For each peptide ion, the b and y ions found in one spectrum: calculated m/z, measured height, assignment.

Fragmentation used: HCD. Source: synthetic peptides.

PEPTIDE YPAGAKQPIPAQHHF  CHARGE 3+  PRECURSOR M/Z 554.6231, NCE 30
(736.353 1.00) [y6]
(407.216 0.27) [b8²⁺]
(368.680 0.23) [y6²⁺]
(463.758 0.20) [b9²⁺]
(261.123 0.11) [b2]
(716.373 0.11) [b7]
(303.145 0.10) [y2]
(701.373 0.09) [y13²⁺]
(946.489 0.09) [y8]
(440.204 0.08) [y3]
(588.314 0.07) [b6]
(749.899 0.06) [y14²⁺]
(332.160 0.05) [b3]
(639.300 0.05) [y5]
(460.219 0.04) [b5]
(926.509 0.04) [b9]
(568.263 0.02) [y4]
(665.854 0.02) [y12²⁺]
(849.437 0.02) [y7]
(358.690 0.01) [b7²⁺]

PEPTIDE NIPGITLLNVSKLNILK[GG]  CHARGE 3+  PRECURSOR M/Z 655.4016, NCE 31
(869.035 1.00) [y15²⁺]
(261.156 0.59) [y1]
(374.240 0.41) [y2]
(228.134 0.38) [b2]
(929.578 0.20) [y7]
(1142.689 0.15) [y9]
(1028.646 0.11) [y8]
(1255.773 0.10) [y10]
(1363.831 0.09) [b13]
(709.424 0.08) [b7]
(487.324 0.07) [y3]
(625.877 0.06) [b12²⁺]
(682.419 0.06) [b13²⁺]
(735.456 0.05) [y12²⁺]
(842.546 0.05) [y6]
(1477.874 0.05) [b14]
(601.367 0.04) [y4]
(714.451 0.04) [y5]
(820.509 0.03) [y14²⁺]
(1250.747 0.03) [b12]
(1469.905 0.03) [y12]
(325.187 0.02) [b3]
(465.293 0.02) [y7²⁺]
(571.848 0.02) [y9²⁺]
(1368.857 0.02) [y11]

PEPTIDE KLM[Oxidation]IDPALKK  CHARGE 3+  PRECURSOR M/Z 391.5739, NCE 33
(278.694 1.00) [y5²⁺]
(459.329 0.85) [y4]
(389.222 0.83) [b3]
(556.382 0.79) [y5]
(617.333 0.73) [b5]
(275.208 0.69) [y2]
(242.186 0.60) [b2]
(388.292 0.58) [y3]
(147.113 0.33) [y1]
(502.306 0.33) [b4]
(195.114 0.19) [b3²⁺]
(671.409 0.06) [y6]
(309.170 0.04) [b5²⁺]
(784.493 0.04) [y7]

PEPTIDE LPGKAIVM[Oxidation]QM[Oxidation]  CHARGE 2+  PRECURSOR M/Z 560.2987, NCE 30
(503.757 1.00) [y9²⁺]
(166.053 0.33) [y1]
(441.147 0.33) [y3]
(679.450 0.25) [b7]
(294.112 0.20) [y2]
(909.453 0.18) [y8]
(826.486 0.16) [b8]
(467.298 0.15) [b5]
(580.382 0.14) [b6]
(1006.506 0.14) [y9]
(540.216 0.13) [y4]
(954.544 0.11) [b9]
(211.144 0.09) [b2]

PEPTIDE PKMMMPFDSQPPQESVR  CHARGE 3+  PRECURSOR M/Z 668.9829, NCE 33
(812.426 1.00) [y7]
(406.717 0.66) [y7²⁺]
(715.373 0.43) [y6]
(358.190 0.20) [y6²⁺]
(619.276 0.17) [b5]
(488.236 0.07) [b4]
(1193.515 0.07) [b10]
(226.155 0.06) [b2]
(361.219 0.06) [y3]
(489.716 0.06) [b8²⁺]
(618.321 0.06) [y5]
(175.119 0.05) [y1]
(978.425 0.05) [b8]
(357.195 0.04) [b3]
(863.398 0.04) [b7]
(1027.517 0.04) [y9]
(1065.457 0.04) [b9]
(490.262 0.03) [y4]
(533.232 0.02) [b9²⁺]
(940.485 0.02) [y8]
(1142.544 0.02) [y10]

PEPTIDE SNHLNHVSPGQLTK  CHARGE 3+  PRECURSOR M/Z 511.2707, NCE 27
(730.409 1.00) [y7]
(352.167 0.59) [b6²⁺]
(643.377 0.57) [y6]
(401.701 0.49) [b7²⁺]
(445.217 0.43) [b8²⁺]
(703.327 0.38) [b6]
(665.865 0.24) [y12²⁺]
(322.192 0.16) [y6²⁺]
(586.284 0.14) [b11²⁺]
(597.336 0.14) [y11²⁺]
(829.478 0.11) [y8]
(147.113 0.08) [y1]
(202.082 0.08) [b2]
(248.160 0.05) [y2]
(339.141 0.05) [b3]
(365.708 0.05) [y7²⁺]
(483.772 0.05) [y9²⁺]
(540.793 0.05) [y10²⁺]
(546.325 0.05) [y5]
(566.268 0.05) [b5]
(642.826 0.05) [b12²⁺]
(452.225 0.03) [b4]
(889.427 0.03) [b8]